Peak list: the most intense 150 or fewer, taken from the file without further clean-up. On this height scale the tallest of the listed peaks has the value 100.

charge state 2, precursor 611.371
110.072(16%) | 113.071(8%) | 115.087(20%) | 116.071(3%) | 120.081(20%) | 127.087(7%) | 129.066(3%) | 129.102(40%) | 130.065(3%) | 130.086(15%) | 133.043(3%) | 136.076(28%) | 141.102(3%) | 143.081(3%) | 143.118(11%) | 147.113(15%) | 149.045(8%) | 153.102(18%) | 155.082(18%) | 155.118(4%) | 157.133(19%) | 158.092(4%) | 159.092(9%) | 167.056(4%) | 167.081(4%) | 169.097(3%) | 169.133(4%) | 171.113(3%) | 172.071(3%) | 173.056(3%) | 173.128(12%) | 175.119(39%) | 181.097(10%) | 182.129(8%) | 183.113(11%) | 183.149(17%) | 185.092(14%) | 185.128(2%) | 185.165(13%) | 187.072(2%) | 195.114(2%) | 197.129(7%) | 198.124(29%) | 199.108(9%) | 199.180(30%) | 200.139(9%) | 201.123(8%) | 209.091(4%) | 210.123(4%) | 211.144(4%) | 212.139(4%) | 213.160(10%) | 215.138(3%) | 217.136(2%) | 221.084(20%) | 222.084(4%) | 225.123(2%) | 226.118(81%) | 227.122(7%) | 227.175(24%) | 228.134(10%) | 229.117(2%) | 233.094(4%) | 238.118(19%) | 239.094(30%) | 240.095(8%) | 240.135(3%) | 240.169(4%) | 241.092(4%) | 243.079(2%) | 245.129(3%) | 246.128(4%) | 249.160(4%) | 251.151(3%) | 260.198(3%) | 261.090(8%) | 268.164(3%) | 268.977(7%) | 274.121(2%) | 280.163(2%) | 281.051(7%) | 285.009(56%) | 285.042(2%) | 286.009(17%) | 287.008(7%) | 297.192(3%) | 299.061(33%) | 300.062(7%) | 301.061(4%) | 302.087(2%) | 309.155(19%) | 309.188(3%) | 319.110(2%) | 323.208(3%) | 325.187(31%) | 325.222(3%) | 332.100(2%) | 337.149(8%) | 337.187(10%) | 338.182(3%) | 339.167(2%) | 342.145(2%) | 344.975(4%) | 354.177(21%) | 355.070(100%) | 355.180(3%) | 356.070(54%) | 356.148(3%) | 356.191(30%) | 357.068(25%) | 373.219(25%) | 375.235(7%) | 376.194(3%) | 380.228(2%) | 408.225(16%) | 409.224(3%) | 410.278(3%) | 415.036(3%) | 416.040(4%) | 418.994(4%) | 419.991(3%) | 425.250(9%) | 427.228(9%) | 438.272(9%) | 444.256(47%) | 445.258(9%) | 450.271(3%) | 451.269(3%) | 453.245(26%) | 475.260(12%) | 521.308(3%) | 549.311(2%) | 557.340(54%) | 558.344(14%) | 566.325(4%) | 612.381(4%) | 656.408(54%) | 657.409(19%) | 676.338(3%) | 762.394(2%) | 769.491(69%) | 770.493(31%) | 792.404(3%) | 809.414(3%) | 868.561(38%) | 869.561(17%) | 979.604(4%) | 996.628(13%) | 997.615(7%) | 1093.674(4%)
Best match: [Carbamidomethyl]-APQVLVLAPTR
ID confidence: 80%
Assignments: 175.119 y1, 373.219 y3, 444.256 y4, 557.340 y5, 656.408 y6, 769.491 y7, 868.561 y8, 996.628 y9, 1093.674 y10, 129.066 b1, 226.118 b2, 354.177 b3, 453.245 b4, 566.325 b5, 158.092 y1-NH3, 356.191 y3-NH3, 427.228 y4-NH3, 337.149 b3-NH3, 198.124 a2, 425.250 a4, 325.187 PQV internal, 438.272 PQVL internal, 227.122 b2 M+1, 355.180 b3 M+1, 445.258 y4 M+1, 558.344 y5 M+1, 657.409 y6 M+1, 770.493 y7 M+1, 869.561 y8 M+1

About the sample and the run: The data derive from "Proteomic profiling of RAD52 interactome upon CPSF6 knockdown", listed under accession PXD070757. Species of origin: Homo sapiens. Experimental condition: strain: HEK293T; material: cells; treatment: RAD52-FLAG bait; extract: anti-FLAG immunoprecipitation. Proteins were proteolysed with trypsin. The instrument was Q Exactive, and the fragmentation method was HCD.